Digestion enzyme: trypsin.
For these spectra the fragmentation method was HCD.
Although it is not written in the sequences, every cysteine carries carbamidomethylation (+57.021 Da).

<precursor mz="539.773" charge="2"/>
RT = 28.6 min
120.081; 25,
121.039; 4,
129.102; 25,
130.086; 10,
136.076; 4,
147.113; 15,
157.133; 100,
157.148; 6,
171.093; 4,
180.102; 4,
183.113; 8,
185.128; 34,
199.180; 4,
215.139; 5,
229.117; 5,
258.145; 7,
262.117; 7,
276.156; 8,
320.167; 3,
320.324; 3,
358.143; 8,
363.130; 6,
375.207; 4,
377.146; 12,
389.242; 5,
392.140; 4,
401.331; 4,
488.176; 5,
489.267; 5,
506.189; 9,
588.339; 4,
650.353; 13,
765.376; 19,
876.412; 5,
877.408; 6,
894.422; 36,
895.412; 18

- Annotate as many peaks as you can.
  [(120.081, "immonium F"), (129.102, "y1-H2O"), (130.086, "y1-NH3"), (147.113, "y1"), (157.133, "a2"), (185.128, "b2"), (258.145, "y2-H2O"), (262.117, "internal FN"), (276.156, "y2"), (377.146, "internal DFN"), (389.242, "y3"), (506.189, "internal EDFN"), (650.353, "y5"), (765.376, "y6"), (876.412, "y7-H2O"), (894.422, "y7")]

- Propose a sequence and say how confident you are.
  ALEDFNIEK, probability 99%

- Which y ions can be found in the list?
  y1, y2, y3, y5, y6 and y7.

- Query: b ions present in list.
  b2.